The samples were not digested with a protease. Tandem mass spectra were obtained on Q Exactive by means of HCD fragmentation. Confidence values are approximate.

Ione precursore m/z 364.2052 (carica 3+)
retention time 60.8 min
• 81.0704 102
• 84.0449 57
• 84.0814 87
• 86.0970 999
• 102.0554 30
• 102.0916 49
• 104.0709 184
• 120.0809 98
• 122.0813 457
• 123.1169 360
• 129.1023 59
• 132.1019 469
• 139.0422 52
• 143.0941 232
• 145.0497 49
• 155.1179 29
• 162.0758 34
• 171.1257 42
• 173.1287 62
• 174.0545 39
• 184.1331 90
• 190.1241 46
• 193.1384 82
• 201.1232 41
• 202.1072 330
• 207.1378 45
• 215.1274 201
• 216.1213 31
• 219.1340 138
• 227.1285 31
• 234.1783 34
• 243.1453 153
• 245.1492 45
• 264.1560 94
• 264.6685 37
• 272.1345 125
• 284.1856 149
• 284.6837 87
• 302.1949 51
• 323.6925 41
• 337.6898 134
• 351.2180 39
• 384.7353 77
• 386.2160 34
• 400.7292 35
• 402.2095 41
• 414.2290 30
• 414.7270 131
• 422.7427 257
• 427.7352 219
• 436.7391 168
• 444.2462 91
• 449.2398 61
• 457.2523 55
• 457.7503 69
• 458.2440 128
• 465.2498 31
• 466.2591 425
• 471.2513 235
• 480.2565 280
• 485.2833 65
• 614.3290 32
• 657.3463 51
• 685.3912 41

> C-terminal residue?
Leucine or isoleucine, symbol L/I.

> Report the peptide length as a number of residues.
Length: 9 residues.

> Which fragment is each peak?
86.0970 [imm. L/I]; 132.1019 [y1]; 480.2565 [b8^2]; 471.2513 [b8-H2O^2]; 427.7352 [b7-H2O^2]; 436.7391 [b7^2]; 219.1340 [y2]; 337.6898 [b5^2]; 272.1345 [b2]; 120.0809 [imm. F]; 264.1560 [b4^2]; 657.3463 [b5-NH3]; 201.1232 [y2-H2O]; 386.2160 [b6^2]

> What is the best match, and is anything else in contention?
* RDVRFPTSL 99%